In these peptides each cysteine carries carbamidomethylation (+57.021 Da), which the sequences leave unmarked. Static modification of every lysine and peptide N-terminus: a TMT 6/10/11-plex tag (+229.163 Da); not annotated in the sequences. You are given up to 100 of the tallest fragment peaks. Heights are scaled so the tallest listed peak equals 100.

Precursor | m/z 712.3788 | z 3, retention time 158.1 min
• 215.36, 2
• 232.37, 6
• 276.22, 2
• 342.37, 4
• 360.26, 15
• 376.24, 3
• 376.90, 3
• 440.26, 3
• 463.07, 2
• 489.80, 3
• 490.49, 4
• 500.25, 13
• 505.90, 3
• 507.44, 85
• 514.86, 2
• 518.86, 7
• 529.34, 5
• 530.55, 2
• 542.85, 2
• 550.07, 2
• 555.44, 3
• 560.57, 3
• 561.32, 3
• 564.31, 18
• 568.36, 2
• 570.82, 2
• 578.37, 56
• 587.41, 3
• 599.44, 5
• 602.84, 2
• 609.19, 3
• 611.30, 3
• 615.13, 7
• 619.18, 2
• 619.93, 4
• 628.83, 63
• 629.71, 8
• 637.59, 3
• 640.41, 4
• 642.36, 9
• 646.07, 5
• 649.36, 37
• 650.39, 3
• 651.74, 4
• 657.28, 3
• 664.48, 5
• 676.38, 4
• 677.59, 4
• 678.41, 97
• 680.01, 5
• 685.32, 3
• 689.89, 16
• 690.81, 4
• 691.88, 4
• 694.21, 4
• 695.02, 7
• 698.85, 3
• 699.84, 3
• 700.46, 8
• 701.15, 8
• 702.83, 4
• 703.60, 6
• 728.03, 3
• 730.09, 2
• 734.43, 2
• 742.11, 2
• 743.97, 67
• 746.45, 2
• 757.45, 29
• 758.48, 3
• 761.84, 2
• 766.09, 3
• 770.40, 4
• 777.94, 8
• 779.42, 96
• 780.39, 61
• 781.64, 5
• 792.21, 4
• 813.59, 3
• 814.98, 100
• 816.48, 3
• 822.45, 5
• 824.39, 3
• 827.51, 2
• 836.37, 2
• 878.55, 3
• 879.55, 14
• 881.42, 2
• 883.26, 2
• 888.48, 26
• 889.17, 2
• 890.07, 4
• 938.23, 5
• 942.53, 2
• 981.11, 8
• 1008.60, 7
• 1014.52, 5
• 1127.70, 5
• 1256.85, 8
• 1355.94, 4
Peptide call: SLVLDPCLEVMAAFQGR
Assignment confidence: 99%
Mods: only the fixed ones | Theoretical neutral mass: 2134.1118 Da | Matched intensity: 69% | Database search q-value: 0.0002 | Species: Paratrimastix pyriformis | Observed mass: 2134.115 Da | Order not fixed by the main ion series: S1-V3, P6-C7, Q15-R17
Fragment matches: y3 360.26; y4 507.44; b3 529.34; b8++ 564.31; y5 578.37; b9++ 628.83; b4 642.36; y6 649.36; y6 iso1 650.39; b10++ 678.41; y12++ 689.89; b11++ 743.97; b5 757.45; b5 iso1 758.48; b12++ 779.42; b13++ 814.98; y8 879.55; b14++ 888.48; y9 1008.60; b7 1014.52; b8 1127.70; b9 1256.85; b10 1355.94

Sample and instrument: Sample from Paratrimastix pyriformis. Sample conditions: material: cells; tmt channels: differential centrifugation subcellular fractions (LOPIT). Proteolytic enzyme: trypsin. Instrument: Orbitrap Fusion; fragmentation: CID. Fragment m/z values are accurate only to about 0.5.